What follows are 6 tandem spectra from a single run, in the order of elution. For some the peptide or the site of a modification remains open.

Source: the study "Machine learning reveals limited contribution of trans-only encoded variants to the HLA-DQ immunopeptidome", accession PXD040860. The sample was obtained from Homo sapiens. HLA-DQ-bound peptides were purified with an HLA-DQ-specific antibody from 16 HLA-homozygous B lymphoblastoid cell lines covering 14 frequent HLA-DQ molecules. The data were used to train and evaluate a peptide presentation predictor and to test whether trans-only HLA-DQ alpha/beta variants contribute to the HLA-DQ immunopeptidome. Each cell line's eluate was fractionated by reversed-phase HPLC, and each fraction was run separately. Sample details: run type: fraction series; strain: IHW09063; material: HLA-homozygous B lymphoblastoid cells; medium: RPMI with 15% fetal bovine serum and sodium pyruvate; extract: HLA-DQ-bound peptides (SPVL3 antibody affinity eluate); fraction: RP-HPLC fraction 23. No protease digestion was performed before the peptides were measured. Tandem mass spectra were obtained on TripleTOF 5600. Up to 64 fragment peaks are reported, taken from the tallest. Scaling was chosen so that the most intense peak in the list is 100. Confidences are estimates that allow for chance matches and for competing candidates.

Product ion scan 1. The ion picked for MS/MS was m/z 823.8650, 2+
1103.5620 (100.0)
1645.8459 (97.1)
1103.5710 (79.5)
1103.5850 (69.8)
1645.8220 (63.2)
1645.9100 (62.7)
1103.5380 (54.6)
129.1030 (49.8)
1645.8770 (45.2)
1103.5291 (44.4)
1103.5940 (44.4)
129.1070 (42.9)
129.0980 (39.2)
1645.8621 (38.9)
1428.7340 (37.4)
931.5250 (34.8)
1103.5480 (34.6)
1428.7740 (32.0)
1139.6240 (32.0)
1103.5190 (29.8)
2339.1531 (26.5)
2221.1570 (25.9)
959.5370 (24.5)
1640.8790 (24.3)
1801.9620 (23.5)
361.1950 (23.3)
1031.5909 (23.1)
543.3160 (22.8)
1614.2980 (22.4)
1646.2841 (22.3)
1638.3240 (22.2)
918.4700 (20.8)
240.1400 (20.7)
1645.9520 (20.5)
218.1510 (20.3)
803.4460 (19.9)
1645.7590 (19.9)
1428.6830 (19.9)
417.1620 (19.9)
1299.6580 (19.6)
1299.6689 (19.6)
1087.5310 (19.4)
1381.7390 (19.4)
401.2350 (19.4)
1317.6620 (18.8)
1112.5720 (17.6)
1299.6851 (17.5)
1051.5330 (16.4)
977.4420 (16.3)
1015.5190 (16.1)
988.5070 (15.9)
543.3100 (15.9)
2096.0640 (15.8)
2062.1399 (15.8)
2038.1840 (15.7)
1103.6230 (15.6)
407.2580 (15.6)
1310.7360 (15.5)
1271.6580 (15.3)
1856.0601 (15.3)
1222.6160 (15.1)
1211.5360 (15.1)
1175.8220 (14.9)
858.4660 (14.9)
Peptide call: no confident match

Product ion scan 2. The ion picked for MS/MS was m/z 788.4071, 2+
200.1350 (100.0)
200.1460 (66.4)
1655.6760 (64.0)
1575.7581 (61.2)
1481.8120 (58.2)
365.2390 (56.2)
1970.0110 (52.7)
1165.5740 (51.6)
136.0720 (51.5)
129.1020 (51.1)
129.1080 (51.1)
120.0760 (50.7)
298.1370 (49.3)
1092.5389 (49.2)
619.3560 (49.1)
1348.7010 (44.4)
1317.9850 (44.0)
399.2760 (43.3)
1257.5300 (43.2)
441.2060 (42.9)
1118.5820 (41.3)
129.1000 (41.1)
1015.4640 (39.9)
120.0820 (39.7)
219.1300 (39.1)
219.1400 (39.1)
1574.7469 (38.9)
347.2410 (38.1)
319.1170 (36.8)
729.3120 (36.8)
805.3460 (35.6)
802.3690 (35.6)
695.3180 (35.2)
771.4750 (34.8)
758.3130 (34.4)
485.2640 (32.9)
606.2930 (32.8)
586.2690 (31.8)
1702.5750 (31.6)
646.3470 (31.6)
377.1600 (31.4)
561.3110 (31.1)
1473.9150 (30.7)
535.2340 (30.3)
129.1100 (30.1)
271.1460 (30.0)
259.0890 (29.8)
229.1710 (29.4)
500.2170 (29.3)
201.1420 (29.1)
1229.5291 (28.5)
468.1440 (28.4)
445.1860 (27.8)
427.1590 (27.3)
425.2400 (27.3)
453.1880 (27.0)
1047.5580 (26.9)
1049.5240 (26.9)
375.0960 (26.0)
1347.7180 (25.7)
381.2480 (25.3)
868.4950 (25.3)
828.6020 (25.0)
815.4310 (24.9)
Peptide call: NIESVM[Oxidation]DPIDVKIS
ID confidence: uncertain
Also possible: none in contention
Annotation: a2 200.14, b11-64 1165.57, y12 1348.70, b9 1015.46, y2 219.13, y3 347.24, b7 805.35, y7 771.48, y5 561.31, a2 M+1 201.14, b11 1229.53, y8-18 868.50

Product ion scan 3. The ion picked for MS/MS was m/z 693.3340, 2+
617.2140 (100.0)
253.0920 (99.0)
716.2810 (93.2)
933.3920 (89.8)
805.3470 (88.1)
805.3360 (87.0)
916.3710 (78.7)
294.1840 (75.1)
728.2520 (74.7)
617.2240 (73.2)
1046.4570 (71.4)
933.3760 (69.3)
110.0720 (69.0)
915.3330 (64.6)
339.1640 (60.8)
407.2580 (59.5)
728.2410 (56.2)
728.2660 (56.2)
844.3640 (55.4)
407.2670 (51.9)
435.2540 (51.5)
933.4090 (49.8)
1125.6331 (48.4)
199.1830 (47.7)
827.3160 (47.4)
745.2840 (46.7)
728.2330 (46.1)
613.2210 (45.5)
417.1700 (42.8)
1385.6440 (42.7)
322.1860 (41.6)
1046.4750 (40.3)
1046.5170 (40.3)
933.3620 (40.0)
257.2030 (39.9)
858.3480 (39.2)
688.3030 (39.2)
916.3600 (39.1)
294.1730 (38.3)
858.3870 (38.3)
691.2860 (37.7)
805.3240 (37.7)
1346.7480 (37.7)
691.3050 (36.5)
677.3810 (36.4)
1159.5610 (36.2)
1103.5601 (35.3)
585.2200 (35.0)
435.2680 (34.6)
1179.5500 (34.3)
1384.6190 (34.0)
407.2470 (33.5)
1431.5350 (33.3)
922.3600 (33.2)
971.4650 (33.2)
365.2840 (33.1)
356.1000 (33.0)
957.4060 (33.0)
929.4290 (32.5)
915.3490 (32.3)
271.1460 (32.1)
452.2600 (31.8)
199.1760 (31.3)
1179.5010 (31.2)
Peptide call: EPIIQNFCHDVA
ID confidence: probable
Also possible: none in contention
Mass error: +6.4 ppm; Explained intensity: 12%; Order not shown by the fragments: E1-P2, F7-A12
Annotation: y8 933.39, imm H 110.07, precursor 1385.64, y9 1046.48, y8-17 916.36, y6 691.29, y7 805.32, y10 1159.56

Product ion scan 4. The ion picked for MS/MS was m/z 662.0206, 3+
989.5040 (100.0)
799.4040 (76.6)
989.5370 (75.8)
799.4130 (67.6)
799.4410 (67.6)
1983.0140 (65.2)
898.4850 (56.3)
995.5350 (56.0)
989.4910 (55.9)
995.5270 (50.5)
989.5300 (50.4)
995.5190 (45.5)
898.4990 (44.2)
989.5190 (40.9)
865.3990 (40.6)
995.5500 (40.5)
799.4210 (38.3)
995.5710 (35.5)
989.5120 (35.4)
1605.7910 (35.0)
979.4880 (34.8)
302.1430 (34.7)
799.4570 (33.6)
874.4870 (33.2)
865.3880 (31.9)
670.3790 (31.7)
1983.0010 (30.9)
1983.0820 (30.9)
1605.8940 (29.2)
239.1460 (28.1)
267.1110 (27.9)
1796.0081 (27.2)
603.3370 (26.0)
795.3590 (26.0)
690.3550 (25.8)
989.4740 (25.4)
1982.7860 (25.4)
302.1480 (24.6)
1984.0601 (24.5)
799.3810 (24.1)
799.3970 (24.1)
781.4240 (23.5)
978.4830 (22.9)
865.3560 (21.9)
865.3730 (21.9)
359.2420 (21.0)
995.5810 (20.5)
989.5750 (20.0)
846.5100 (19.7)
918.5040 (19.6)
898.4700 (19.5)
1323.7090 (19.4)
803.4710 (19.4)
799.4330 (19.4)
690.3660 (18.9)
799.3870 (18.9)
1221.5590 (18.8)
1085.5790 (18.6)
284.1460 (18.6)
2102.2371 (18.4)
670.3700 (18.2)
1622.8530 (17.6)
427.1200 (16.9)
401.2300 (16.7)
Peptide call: no peptide assigned

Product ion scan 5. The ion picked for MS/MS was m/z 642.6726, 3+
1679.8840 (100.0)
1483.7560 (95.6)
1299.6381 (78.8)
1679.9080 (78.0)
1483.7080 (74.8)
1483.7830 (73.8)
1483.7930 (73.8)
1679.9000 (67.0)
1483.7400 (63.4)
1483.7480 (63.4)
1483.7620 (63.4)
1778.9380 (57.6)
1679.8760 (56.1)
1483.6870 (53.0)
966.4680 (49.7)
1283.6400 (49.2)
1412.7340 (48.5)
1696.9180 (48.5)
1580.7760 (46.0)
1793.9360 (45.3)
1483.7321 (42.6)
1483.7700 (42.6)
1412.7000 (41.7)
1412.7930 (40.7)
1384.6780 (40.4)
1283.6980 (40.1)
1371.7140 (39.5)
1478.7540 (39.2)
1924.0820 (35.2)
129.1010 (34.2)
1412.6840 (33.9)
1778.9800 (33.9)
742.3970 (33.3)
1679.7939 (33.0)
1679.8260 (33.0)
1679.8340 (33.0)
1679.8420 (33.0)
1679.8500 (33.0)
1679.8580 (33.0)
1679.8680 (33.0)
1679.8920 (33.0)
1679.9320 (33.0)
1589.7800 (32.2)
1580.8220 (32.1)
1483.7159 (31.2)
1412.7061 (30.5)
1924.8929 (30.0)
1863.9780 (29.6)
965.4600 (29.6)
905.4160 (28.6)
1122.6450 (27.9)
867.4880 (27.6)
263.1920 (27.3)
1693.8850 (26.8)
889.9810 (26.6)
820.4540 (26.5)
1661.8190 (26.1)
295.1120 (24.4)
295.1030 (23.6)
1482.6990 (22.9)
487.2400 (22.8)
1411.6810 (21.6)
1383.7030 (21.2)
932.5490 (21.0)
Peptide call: IDSHNFVIRCNLAPVVE
ID confidence: uncertain
Also possible: none in contention
Annotation: b11 1299.64, b13 1483.75, b16 1778.94, b13(2+) 742.40, b15 1679.87, b14 1580.82, b12 1412.71, b16(2+) 889.98, b15-18 1661.82

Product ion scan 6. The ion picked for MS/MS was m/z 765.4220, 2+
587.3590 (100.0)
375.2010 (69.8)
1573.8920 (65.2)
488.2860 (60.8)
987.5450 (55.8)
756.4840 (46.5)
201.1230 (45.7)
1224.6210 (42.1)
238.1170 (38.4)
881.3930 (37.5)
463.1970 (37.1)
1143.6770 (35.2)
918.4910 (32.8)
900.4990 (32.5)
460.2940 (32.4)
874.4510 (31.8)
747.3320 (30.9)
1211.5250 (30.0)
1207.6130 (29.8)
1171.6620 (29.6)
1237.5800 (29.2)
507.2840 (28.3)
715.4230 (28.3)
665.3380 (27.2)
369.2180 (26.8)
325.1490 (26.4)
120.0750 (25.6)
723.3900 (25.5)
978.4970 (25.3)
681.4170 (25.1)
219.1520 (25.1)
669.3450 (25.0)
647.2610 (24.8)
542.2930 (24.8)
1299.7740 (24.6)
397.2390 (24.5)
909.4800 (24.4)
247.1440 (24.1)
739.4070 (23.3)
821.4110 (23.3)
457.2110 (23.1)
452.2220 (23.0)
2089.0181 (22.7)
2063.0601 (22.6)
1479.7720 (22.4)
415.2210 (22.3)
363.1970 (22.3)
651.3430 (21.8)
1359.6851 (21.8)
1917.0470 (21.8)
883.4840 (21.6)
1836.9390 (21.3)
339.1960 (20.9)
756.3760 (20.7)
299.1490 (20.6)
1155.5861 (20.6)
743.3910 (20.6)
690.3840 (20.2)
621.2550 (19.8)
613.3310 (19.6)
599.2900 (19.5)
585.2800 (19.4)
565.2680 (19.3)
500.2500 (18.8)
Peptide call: FVQLVQANSPASLVG
ID confidence: probable
Also possible: none in contention
Mass error: +2.9 ppm; Explained intensity: 28%; Order not shown by the fragments: F1-V2, A7-N8, P10-A11, S12-G15
Annotation: b5 587.36, b3 375.20, b4 488.29, b9 987.55, b12-18 1224.62, b8 900.50, a4 460.29, b6 715.42, internal PASL 369.22, a2 219.15, b2 247.14, b8-17 883.48, b11 1155.59